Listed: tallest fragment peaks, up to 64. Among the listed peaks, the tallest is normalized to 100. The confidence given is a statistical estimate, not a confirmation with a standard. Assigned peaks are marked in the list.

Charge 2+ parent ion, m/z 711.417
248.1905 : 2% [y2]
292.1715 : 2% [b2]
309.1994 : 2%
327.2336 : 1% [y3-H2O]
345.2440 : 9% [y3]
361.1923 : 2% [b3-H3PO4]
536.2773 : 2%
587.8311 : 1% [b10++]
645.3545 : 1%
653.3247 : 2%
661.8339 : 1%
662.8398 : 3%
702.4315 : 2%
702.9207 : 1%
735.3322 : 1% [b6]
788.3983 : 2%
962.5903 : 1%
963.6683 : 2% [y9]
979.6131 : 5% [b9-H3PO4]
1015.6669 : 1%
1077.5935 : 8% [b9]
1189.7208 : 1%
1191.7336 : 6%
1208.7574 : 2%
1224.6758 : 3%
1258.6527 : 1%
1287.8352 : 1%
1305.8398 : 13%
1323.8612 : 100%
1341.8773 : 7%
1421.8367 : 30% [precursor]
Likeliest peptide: R[Label:13C(6)]ES[Phospho]GGR[Label:13C(6)]PIK[Label:2H(4)]PPK[Label:2H(4)]
Confidence: very likely, 90%
Elemental formula: C45[13C]12H93[2H]8N20O19P | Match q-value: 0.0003 | Protein match: Bromodomain-containing protein 3 (BRD3, Q15059) | Protein positions: 279-290 | Neutral mass: 1420.819 Da | Stretches of unproven order: R1-E2, G4-R6, P7-K9, P11-K12

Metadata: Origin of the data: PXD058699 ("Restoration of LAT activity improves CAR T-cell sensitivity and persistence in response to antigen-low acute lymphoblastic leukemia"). The sample comes from Homo sapiens. The protein sample was treated with trypsin for digestion. Mass spectrometer: Q Exactive HF-X. Fragment peaks have been charge-reduced to 1+ wherever their charge could be determined.